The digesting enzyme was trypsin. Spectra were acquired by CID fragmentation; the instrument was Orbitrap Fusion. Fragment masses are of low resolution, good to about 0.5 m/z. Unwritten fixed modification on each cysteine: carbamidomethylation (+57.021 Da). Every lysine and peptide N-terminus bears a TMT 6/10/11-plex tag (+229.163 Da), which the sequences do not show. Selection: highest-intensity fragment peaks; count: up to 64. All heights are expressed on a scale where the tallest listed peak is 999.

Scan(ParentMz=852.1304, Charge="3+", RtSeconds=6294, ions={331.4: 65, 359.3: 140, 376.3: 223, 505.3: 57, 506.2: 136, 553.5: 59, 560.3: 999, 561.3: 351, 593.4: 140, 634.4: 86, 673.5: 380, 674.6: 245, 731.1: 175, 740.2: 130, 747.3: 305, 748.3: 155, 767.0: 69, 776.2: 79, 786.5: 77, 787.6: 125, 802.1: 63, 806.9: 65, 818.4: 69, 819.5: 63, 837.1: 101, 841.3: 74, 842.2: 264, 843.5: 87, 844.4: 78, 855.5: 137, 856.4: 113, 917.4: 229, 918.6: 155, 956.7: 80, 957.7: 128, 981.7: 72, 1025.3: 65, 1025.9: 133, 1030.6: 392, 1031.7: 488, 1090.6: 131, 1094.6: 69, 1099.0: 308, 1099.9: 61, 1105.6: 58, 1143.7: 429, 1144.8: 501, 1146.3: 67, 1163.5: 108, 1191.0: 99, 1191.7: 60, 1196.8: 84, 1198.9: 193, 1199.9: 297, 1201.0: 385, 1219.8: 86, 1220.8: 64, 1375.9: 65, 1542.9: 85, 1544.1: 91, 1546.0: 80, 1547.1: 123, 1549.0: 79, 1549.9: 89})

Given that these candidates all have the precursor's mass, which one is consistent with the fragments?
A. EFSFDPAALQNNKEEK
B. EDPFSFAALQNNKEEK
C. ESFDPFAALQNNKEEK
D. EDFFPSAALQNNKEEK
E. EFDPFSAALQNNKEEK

A = EFSFDPAALQNNKEEK. Ion types: b and y; matched: 18 for A, 14 for B, 15 for C, 13 for D and 15 for E.

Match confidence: 0.99
Annotated peaks: a1 = 331.4 | b1 = 359.3 | y1 = 376.3 | b2 = 506.2 | y5++ = 553.5 | b3 = 593.4 | y3 = 634.4 | y8++ = 731.1 | y10++ = 802.1 | b5 = 855.5 | y13++ = 981.7 | y14++ = 1025.3 | b14++ = 1025.9 | b8 = 1094.6 | y15++ = 1099.0 | y6 = 1219.8 | y6 13C = 1220.8